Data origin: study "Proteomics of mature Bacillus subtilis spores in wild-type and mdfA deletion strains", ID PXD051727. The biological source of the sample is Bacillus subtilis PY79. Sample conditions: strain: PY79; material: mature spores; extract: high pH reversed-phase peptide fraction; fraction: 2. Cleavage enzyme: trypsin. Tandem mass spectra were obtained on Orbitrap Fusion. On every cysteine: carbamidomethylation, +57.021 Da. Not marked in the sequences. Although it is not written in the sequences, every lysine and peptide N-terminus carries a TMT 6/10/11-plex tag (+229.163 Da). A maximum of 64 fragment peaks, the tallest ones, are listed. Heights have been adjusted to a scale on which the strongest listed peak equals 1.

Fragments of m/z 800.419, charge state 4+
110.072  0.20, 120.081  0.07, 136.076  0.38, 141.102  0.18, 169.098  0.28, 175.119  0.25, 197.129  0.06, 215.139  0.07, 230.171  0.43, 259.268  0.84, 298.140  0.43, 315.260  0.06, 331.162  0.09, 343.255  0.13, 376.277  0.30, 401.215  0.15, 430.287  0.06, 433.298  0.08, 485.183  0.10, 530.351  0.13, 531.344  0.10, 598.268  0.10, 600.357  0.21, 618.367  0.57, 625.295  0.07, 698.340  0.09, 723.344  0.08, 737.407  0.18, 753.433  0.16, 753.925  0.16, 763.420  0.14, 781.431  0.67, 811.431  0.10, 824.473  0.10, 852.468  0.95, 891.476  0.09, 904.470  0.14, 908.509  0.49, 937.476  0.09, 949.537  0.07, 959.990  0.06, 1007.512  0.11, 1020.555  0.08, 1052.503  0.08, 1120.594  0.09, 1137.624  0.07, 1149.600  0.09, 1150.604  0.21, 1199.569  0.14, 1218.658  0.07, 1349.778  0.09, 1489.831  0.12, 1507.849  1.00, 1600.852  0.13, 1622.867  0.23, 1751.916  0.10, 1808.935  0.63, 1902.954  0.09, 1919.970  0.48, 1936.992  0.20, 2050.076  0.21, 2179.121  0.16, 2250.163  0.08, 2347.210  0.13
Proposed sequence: ISTSYAPAEIQ[Deamidated]GEDGTIVIDTIHRPER
How sure: good
Alternatives: none found
PTMs: deamidation on Q11; Formula: C136[13C]4H225N36[15N]O48; Share of listed intensity explained: 55%; Bonds covered: 14 of 26; Protein: scyllo-inositol 2-dehydrogenase (NADP(+)) IolU (iolU, O05265); Position in protein: 231-257; Protein's organism: Bacillus subtilis
Marked peaks: 110.072 H immonium | 136.076 Y immonium | 141.102 internal-AP-CO | 169.098 internal-AP | 175.119 y1 | 197.129 internal-TI-H2O | 215.139 internal-TI | 230.171 whole tag | 298.140 internal-PAE | 315.260 a1 | 343.255 b1 | 401.215 y3 | 430.287 b2 | 600.357 b4-H2O | 618.367 b4 | 753.433 a5 | 753.925 y13(2+) | 763.420 b5-H2O | 781.431 b5 | 811.431 y14(2+) | 824.473 a6 | 852.468 b6 | 891.476 y7-NH3 | 904.470 y16(2+) | 908.509 y7 | 959.990 y17-H2O(2+) | 1020.555 b8 | 1149.600 b9 | 1218.658 y10-NH3 | 1936.992 y17 | 2050.076 y18 | 2179.121 y19 | 2347.210 y21